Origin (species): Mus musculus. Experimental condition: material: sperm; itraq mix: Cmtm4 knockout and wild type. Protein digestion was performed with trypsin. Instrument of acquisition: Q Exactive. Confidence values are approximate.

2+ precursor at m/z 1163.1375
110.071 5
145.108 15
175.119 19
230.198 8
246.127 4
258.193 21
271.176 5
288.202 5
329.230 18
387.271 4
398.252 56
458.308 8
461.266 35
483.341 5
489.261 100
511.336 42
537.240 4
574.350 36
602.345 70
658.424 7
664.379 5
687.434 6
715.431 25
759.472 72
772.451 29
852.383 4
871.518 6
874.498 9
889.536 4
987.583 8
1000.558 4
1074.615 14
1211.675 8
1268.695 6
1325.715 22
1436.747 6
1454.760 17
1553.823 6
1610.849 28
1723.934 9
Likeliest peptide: (+144.10)-LAC(+57.02)LIGVEGGHSLDTSLAVLR
Reliability: 0.99
Modified residues: an iTRAQ 4-plex tag on the N-terminus and carbamidomethylation on C3
Chemical formula: C98[13C]3H173N28[15N]O31S
Calculated mass: 2324.2644 Da
Backbone bonds with an ion: 19 of 20
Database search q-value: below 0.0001
Protein: Dipeptidase 3 (Dpep3, Q9DA79)
Position in protein: 186-206
Taxon: Mus musculus
Stretches of unproven order: S16-L17
Peak labels: 110.071 [immonium H], 145.108 [cleaved tag], 175.119 [y1], 230.198 [a1], 258.193 [b1], 271.176 [y2-17], 288.202 [y2], 329.230 [b2], 387.271 [y3], 458.308 [y4], 461.266 [a3], 489.261 [b3], 574.350 [a4], 602.345 [b4], 658.424 [y6], 687.434 [a5], 715.431 [b5], 759.472 [y7], 772.451 [b6], 871.518 [b7], 874.498 [y8], 987.583 [y9], 1000.558 [b8], 1074.615 [y10], 1211.675 [y11], 1268.695 [y12], 1325.715 [y13], 1436.747 [y14-18], 1454.760 [y14], 1553.823 [y15], 1610.849 [y16], 1723.934 [y17]